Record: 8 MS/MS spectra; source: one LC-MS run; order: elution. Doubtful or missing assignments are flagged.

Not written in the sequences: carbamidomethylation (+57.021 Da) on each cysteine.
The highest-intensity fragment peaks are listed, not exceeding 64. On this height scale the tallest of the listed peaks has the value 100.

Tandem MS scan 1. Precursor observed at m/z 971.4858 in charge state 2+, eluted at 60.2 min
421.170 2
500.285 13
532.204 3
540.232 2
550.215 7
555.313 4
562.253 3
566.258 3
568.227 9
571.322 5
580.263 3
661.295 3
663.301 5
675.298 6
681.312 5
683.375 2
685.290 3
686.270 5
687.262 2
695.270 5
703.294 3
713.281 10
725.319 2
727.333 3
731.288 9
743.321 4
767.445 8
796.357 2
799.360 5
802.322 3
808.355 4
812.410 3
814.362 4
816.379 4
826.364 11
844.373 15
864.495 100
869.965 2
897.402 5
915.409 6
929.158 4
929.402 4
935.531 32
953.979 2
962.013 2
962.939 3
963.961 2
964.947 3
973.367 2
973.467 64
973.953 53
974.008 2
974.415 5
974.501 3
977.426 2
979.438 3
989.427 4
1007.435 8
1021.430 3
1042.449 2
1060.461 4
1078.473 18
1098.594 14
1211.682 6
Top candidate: YTSTDYLYAPPVAPVER (99%)
Precursor error: +2.6 ppm
Bond coverage: 8 of 16
Order not fixed by the main ion series: Y1-D5, P11-V12, P14-R17
Annotation:
421.170 2 none
500.285 13 y4
532.204 3 none
540.232 2 a5
550.215 7 b5-H2O
555.313 4 none
562.253 3 none
566.258 3 none
568.227 9 b5
571.322 5 y5
580.263 3 none
661.295 3 none
663.301 5 none
675.298 6 none
681.312 5 none
683.375 2 none
685.290 3 none
686.270 5 none
687.262 2 none
695.270 5 none
703.294 3 a6
713.281 10 b6-H2O
725.319 2 none
727.333 3 none
731.288 9 b6
743.321 4 none
767.445 8 y7
796.357 2 none
799.360 5 none
802.322 3 none
808.355 4 none
812.410 3 none
814.362 4 none
816.379 4 a7
826.364 11 b7-H2O
844.373 15 b7
864.495 100 y8
869.965 2 none
897.402 5 none
915.409 6 none
929.158 4 none
929.402 4 none
935.531 32 y9
953.979 2 none
962.013 2 none
962.939 3 none
963.961 2 none
964.947 3 none
973.367 2 none
973.467 64 none
973.953 53 none
974.008 2 none
974.415 5 none
974.501 3 none
977.426 2 none
979.438 3 a8
989.427 4 b8-H2O
1007.435 8 b8
1021.430 3 none
1042.449 2 none
1060.461 4 b9-H2O
1078.473 18 b9
1098.594 14 y10
1211.682 6 y11

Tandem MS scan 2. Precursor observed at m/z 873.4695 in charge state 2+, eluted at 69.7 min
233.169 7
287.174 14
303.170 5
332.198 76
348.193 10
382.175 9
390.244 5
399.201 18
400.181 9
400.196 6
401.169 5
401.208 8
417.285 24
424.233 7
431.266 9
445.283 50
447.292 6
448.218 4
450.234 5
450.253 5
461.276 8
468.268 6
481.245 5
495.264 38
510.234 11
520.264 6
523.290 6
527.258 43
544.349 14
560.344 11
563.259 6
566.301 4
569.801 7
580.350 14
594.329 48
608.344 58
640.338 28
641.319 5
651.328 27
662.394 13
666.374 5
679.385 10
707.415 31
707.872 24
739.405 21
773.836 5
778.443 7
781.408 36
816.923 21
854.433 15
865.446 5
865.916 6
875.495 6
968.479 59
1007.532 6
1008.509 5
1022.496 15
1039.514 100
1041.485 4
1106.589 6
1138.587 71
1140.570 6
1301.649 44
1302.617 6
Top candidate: IAFLYVANDVIQHDK (99%)
Precursor error: +5.5 ppm
Bond coverage: 12 of 14
Order not fixed by the main ion series: H13-K15
Annotation:
233.169 7 none
287.174 14 none
303.170 5 none
332.198 76 b3
348.193 10 none
382.175 9 y3-NH3
390.244 5 none
399.201 18 y3
400.181 9 VAND internal
400.196 6 none
401.169 5 none
401.208 8 none
417.285 24 a4
424.233 7 none
431.266 9 none
445.283 50 b4
447.292 6 none
448.218 4 YVAN internal
450.234 5 none
450.253 5 none
461.276 8 none
468.268 6 none
481.245 5 none
495.264 38 AFLY internal
510.234 11 y4-NH3
520.264 6 y9 2+
523.290 6 FLYV internal
527.258 43 y4
544.349 14 none
560.344 11 none
563.259 6 none
566.301 4 none
569.801 7 y10 2+
580.350 14 a5
594.329 48 none
608.344 58 b5
640.338 28 y5
641.319 5 none
651.328 27 y11 2+
662.394 13 none
666.374 5 none
679.385 10 none
707.415 31 b6
707.872 24 y12 2+
739.405 21 y6
773.836 5 none
778.443 7 b7
781.408 36 y13 2+
816.923 21 y14 2+
854.433 15 y7
865.446 5 none
865.916 6 none
875.495 6 none
968.479 59 y8
1007.532 6 b9
1008.509 5 none
1022.496 15 y9-NH3
1039.514 100 y9
1041.485 4 none
1106.589 6 b10
1138.587 71 y10
1140.570 6 none
1301.649 44 y11
1302.617 6 none

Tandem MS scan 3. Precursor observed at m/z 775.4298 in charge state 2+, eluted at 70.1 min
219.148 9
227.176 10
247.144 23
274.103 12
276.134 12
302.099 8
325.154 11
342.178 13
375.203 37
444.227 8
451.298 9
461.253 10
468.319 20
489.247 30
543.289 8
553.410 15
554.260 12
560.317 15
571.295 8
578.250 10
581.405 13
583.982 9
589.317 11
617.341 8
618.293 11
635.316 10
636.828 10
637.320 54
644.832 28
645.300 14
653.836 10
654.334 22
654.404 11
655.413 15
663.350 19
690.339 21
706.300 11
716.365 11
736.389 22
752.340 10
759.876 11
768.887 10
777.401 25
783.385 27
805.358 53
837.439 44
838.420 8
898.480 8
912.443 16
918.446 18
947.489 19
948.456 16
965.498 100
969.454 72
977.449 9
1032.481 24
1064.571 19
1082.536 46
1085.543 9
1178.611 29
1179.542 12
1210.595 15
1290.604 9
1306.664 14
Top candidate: LLLQLGESSDYLAK (90%)
Precursor error: +3.3 ppm
Bond coverage: 6 of 13
Order not fixed by the main ion series: S8-K14
Annotation:
219.148 9 none
227.176 10 b2
247.144 23 none
274.103 12 GES internal
276.134 12 none
302.099 8 none
325.154 11 none
342.178 13 none
375.203 37 none
444.227 8 none
451.298 9 b4-NH3
461.253 10 none
468.319 20 b4
489.247 30 none
543.289 8 none
553.410 15 a5
554.260 12 none
560.317 15 none
571.295 8 none
578.250 10 none
581.405 13 b5
583.982 9 none
589.317 11 none
617.341 8 none
618.293 11 none
635.316 10 none
636.828 10 none
637.320 54 none
644.832 28 none
645.300 14 none
653.836 10 y12-NH3 2+
654.334 22 none
654.404 11 none
655.413 15 none
663.350 19 none
690.339 21 none
706.300 11 none
716.365 11 none
736.389 22 none
752.340 10 none
759.876 11 none
768.887 10 none
777.401 25 none
783.385 27 y7
805.358 53 none
837.439 44 none
838.420 8 none
898.480 8 none
912.443 16 y8
918.446 18 none
947.489 19 none
948.456 16 none
965.498 100 none
969.454 72 y9
977.449 9 none
1032.481 24 none
1064.571 19 none
1082.536 46 y10
1085.543 9 none
1178.611 29 none
1179.542 12 none
1210.595 15 y11
1290.604 9 none
1306.664 14 y12-NH3

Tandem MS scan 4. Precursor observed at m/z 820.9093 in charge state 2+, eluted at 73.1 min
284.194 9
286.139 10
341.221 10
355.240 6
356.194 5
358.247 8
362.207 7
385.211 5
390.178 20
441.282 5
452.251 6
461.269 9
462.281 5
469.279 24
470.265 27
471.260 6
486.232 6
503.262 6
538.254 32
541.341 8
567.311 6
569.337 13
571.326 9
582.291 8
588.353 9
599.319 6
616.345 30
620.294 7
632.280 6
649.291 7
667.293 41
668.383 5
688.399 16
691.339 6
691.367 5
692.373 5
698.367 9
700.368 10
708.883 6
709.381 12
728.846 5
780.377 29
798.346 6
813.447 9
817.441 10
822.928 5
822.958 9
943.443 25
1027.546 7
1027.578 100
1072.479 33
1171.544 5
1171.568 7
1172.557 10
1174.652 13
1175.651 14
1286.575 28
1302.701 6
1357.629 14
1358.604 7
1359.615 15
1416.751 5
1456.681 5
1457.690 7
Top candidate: AIVADVEYLEFEDK (99%)
Precursor error: +3.6 ppm
Bond coverage: 9 of 13
Order not fixed by the main ion series: A1-I2, F11-K14
Annotation:
284.194 9 b3
286.139 10 VAD internal
341.221 10 none
355.240 6 b4
356.194 5 none
358.247 8 none
362.207 7 none
385.211 5 VADV internal
390.178 20 none
441.282 5 none
452.251 6 b5-H2O
461.269 9 none
462.281 5 none
469.279 24 none
470.265 27 b5
471.260 6 none
486.232 6 none
503.262 6 none
538.254 32 y4
541.341 8 none
567.311 6 none
569.337 13 b6
571.326 9 none
582.291 8 none
588.353 9 none
599.319 6 none
616.345 30 none
620.294 7 none
632.280 6 none
649.291 7 y5-H2O
667.293 41 y5
668.383 5 none
688.399 16 none
691.339 6 none
691.367 5 none
692.373 5 none
698.367 9 b7
700.368 10 none
708.883 6 none
709.381 12 none
728.846 5 y12 2+
780.377 29 y6
798.346 6 none
813.447 9 none
817.441 10 none
822.928 5 none
822.958 9 none
943.443 25 y7
1027.546 7 none
1027.578 100 none
1072.479 33 y8
1171.544 5 y9
1171.568 7 none
1172.557 10 none
1174.652 13 none
1175.651 14 none
1286.575 28 y10
1302.701 6 none
1357.629 14 y11
1358.604 7 none
1359.615 15 none
1416.751 5 none
1456.681 5 y12
1457.690 7 y12 M+1

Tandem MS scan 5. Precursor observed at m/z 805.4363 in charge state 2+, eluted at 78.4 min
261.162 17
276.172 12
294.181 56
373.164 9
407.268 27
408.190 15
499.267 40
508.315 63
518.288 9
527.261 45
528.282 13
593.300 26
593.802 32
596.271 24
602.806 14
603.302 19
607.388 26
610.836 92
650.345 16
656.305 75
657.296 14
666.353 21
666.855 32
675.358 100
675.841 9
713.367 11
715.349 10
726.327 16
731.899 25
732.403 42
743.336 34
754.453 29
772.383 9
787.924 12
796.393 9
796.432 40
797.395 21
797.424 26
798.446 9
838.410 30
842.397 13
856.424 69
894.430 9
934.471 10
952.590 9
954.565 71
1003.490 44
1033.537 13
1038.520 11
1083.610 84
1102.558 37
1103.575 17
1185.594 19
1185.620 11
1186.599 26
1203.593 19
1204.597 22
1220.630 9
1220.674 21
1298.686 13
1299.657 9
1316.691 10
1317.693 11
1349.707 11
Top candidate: FLEHESIFVTIFK (99%)
Precursor error: +1.8 ppm
Bond coverage: 11 of 12
Order not fixed by the main ion series: F12-K13
Annotation:
261.162 17 b2
276.172 12 y2-H2O
294.181 56 y2
373.164 9 none
407.268 27 y3
408.190 15 none
499.267 40 a4
508.315 63 y4
518.288 9 none
527.261 45 b4
528.282 13 none
593.300 26 b10-H2O 2+
593.802 32 b10-H2O 2+ M+1
596.271 24 none
602.806 14 none
603.302 19 none
607.388 26 y5
610.836 92 y10 2+
650.345 16 none
656.305 75 b5
657.296 14 none
666.353 21 y11-H2O 2+
666.855 32 y11-NH3 2+
675.358 100 y11 2+
675.841 9 none
713.367 11 none
715.349 10 none
726.327 16 none
731.899 25 y12 2+
732.403 42 y12 2+ M+1
743.336 34 b6
754.453 29 y6
772.383 9 none
787.924 12 none
796.393 9 none
796.432 40 p-H2O 2+
797.395 21 none
797.424 26 none
798.446 9 none
838.410 30 b7-H2O
842.397 13 none
856.424 69 b7
894.430 9 none
934.471 10 none
952.590 9 none
954.565 71 y8
1003.490 44 b8
1033.537 13 none
1038.520 11 none
1083.610 84 y9
1102.558 37 b9
1103.575 17 none
1185.594 19 b10-H2O
1185.620 11 none
1186.599 26 b10-H2O M+1
1203.593 19 b10
1204.597 22 b10 M+1
1220.630 9 none
1220.674 21 y10
1298.686 13 b11-H2O
1299.657 9 none
1316.691 10 b11
1317.693 11 b11 M+1
1349.707 11 y11

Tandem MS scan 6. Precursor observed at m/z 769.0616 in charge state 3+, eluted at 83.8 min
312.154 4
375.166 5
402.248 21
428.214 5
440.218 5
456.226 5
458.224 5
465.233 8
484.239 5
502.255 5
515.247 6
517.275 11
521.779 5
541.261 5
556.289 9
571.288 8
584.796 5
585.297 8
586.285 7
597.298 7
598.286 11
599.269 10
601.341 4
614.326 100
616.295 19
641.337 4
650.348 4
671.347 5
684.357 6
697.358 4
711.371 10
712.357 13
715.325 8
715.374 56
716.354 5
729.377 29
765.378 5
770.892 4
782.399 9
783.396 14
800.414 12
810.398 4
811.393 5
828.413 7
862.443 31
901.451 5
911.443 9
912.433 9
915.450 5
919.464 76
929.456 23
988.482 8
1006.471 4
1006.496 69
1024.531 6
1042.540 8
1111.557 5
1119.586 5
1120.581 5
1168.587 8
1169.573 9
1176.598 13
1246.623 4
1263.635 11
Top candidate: TLTEANVAELSGLSGFTPDQVR (99%)
Precursor error: +1.4 ppm
Bond coverage: 13 of 21
Order not fixed by the main ion series: T1-V7, Q20-R22
Annotation:
312.154 4 none
375.166 5 none
402.248 21 y3
428.214 5 none
440.218 5 PDQV internal
456.226 5 none
458.224 5 none
465.233 8 none
484.239 5 none
502.255 5 none
515.247 6 none
517.275 11 y4
521.779 5 none
541.261 5 none
556.289 9 none
571.288 8 none
584.796 5 none
585.297 8 none
586.285 7 none
597.298 7 y5-NH3
598.286 11 none
599.269 10 none
601.341 4 none
614.326 100 y5
616.295 19 none
641.337 4 none
650.348 4 none
671.347 5 none
684.357 6 none
697.358 4 y6-H2O
711.371 10 b7-H2O
712.357 13 b7-NH3
715.325 8 none
715.374 56 y6
716.354 5 none
729.377 29 b7
765.378 5 none
770.892 4 none
782.399 9 b8-H2O
783.396 14 b8-NH3
800.414 12 b8
810.398 4 none
811.393 5 none
828.413 7 none
862.443 31 y7
901.451 5 y8-H2O
911.443 9 b9-H2O
912.433 9 b9-NH3
915.450 5 none
919.464 76 y8
929.456 23 b9
988.482 8 y9-H2O
1006.471 4 none
1006.496 69 y9
1024.531 6 b10-H2O
1042.540 8 b10
1111.557 5 b11-H2O
1119.586 5 y10
1120.581 5 y10 M+1
1168.587 8 b12-H2O
1169.573 9 b12-NH3
1176.598 13 y11
1246.623 4 none
1263.635 11 y12

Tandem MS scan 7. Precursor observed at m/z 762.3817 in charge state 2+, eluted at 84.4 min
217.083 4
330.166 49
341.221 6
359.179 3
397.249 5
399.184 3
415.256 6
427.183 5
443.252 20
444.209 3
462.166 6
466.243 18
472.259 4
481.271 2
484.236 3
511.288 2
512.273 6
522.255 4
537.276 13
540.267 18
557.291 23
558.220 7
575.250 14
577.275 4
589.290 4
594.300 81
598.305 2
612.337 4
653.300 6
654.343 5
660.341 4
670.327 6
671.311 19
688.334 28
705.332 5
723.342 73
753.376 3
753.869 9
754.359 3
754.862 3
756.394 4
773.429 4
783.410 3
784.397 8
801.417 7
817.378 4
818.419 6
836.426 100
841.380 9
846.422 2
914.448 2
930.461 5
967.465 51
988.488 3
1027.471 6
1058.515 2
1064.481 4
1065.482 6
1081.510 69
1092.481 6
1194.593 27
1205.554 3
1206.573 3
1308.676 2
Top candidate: TDIINMLEGAGFSR (99%)
Precursor error: +2.5 ppm
Bond coverage: 9 of 13
Order not fixed by the main ion series: T1-D2, G11-R14
Annotation:
217.083 4 b2
330.166 49 b3
341.221 6 IIN internal
359.179 3 none
397.249 5 none
399.184 3 none
415.256 6 a4
427.183 5 none
443.252 20 b4
444.209 3 none
462.166 6 none
466.243 18 y4
472.259 4 IINM internal
481.271 2 none
484.236 3 y9 2+
511.288 2 none
512.273 6 none
522.255 4 none
537.276 13 y5
540.267 18 b5-NH3
557.291 23 b5
558.220 7 none
575.250 14 none
577.275 4 y6-NH3
589.290 4 y11-NH3 2+
594.300 81 y6
598.305 2 none
612.337 4 none
653.300 6 none
654.343 5 y12 2+
660.341 4 a6
670.327 6 b6-H2O
671.311 19 b6-NH3
688.334 28 b6
705.332 5 y7-H2O
723.342 73 y7
753.376 3 p-H2O 2+
753.869 9 p-NH3 2+
754.359 3 none
754.862 3 none
756.394 4 none
773.429 4 none
783.410 3 b7-H2O
784.397 8 b7-NH3
801.417 7 b7
817.378 4 none
818.419 6 y8-H2O
836.426 100 y8
841.380 9 none
846.422 2 none
914.448 2 none
930.461 5 b8
967.465 51 y9
988.488 3 none
1027.471 6 none
1058.515 2 b10
1064.481 4 y10-NH3
1065.482 6 none
1081.510 69 y10
1092.481 6 none
1194.593 27 y11
1205.554 3 none
1206.573 3 none
1308.676 2 none

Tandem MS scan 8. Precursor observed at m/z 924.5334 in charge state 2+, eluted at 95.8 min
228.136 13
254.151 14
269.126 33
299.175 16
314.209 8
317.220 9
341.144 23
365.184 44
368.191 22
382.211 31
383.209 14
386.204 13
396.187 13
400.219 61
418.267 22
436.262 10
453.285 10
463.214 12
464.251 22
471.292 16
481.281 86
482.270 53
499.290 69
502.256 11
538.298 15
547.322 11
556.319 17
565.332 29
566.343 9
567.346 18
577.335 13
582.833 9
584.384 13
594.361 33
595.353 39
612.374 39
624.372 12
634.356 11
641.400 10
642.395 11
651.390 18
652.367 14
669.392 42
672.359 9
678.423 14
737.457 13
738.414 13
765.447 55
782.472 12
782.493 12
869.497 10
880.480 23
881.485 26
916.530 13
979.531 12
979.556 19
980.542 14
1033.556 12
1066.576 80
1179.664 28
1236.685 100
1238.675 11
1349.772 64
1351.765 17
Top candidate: LNATVIGISVDSLFTLGK (70%)
Annotation:
228.136 13 b2
254.151 14 none
269.126 33 none
299.175 16 b3
314.209 8 TVI internal
317.220 9 y3
341.144 23 none
365.184 44 none
368.191 22 none
382.211 31 b4-H2O
383.209 14 none
386.204 13 NATV internal
396.187 13 none
400.219 61 b4
418.267 22 y4
436.262 10 none
453.285 10 none
463.214 12 none
464.251 22 none
471.292 16 a5
481.281 86 b5-H2O
482.270 53 b5-NH3
499.290 69 b5
502.256 11 none
538.298 15 none
547.322 11 y5-H2O
556.319 17 none
565.332 29 y5
566.343 9 none
567.346 18 none
577.335 13 none
582.833 9 none
584.384 13 none
594.361 33 b6-H2O
595.353 39 b6-NH3
612.374 39 b6
624.372 12 none
634.356 11 none
641.400 10 a7
642.395 11 none
651.390 18 b7-H2O
652.367 14 b7-NH3
669.392 42 b7
672.359 9 none
678.423 14 y6
737.457 13 none
738.414 13 none
765.447 55 y7
782.472 12 b8
782.493 12 none
869.497 10 b9
880.480 23 y8
881.485 26 y8 M+1
916.530 13 none
979.531 12 none
979.556 19 y9
980.542 14 none
1033.556 12 none
1066.576 80 y10
1179.664 28 y11
1236.685 100 y12
1238.675 11 none
1349.772 64 y13
1351.765 17 none

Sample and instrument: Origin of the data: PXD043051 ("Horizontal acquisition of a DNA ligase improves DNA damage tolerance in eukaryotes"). The sample originates from Adineta vaga. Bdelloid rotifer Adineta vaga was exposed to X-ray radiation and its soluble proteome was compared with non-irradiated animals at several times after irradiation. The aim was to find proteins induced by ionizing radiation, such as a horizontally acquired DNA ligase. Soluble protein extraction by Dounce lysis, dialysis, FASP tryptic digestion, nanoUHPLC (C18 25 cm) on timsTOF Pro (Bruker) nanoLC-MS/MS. Recorded for this sample: material: whole animal soluble protein extract. Protein digestion was performed with trypsin. These spectra were measured on timsTOF Pro.